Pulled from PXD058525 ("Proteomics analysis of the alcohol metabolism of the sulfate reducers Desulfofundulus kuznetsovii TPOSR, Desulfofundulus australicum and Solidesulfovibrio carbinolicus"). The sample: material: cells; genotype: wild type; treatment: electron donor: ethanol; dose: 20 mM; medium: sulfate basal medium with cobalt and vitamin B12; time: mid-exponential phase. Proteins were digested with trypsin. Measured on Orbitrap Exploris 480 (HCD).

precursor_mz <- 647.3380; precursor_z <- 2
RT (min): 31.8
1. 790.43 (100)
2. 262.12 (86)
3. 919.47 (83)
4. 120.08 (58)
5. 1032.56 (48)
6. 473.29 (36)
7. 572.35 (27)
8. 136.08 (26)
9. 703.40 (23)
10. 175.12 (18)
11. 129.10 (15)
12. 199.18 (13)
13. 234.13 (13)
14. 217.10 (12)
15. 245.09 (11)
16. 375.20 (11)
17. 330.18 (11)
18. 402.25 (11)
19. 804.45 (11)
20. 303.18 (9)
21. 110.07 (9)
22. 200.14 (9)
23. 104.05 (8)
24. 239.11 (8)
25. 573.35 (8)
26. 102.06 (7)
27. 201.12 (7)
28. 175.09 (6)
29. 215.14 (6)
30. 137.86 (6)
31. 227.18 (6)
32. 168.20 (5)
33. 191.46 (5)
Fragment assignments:
* 175.12 = y1 +R
* 303.18 = y2 +Q
* 402.25 = y3 +V
* 473.29 = y4 +A
* 572.35 = y5 +V
* 703.40 = y6 +M
* 790.43 = y7 +S
* 919.47 = y8 +E
* 1032.56 = y9 +L
* 262.12 = b2 +FN
* 375.20 = b3 +L
* 245.09 = b2-NH3
* 234.13 = a2
* 102.06 = Imm-E
* 104.05 = Imm-M
* 120.08 = Imm-F
Best hit: FNLESMVAVQR
P(correct): 99%
Next best: nothing close
PTMs: none
Elemental formula: C56H92N16O17S
Calculated monoisotopic mass: 1292.6547 Da
Precursor mass error: +5.2 ppm
Bonds covered: 9 of 10